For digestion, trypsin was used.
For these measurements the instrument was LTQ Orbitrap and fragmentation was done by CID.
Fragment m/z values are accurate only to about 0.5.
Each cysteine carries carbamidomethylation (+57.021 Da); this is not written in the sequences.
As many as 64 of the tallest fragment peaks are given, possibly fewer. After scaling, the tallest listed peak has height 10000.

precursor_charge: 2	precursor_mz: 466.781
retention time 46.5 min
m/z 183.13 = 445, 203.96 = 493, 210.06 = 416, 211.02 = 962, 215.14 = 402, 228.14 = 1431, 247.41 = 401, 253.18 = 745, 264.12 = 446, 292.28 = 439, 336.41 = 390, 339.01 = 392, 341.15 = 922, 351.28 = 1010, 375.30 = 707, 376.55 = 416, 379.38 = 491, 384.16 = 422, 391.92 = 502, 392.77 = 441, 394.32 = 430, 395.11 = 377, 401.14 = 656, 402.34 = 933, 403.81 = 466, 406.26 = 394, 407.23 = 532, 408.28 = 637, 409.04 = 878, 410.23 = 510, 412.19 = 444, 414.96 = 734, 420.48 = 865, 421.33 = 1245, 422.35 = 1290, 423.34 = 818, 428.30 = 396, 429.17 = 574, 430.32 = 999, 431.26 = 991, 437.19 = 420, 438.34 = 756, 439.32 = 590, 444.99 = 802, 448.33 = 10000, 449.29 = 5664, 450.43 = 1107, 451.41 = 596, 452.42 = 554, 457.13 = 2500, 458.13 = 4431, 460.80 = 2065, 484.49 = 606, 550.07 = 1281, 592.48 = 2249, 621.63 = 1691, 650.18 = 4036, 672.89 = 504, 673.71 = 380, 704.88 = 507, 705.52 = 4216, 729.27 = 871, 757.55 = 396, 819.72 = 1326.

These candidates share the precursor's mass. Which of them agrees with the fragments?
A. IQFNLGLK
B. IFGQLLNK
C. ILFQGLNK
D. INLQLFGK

The answer is D, INLQLFGK. Compare the matched b and y ions: 4 for A, 4 for B, 4 for C and 9 for D.

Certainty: fairly confident
Interpreted peaks: 458.13 = prec-H2O 2+ | 705.52 = y6 | 592.48 = y5 | 228.14 = b2 | 819.72 = y7 | 351.28 = y3 | 211.02 = b2-NH3 | 341.15 = b3 | 729.27 = b6 | 210.06 = b2-H2O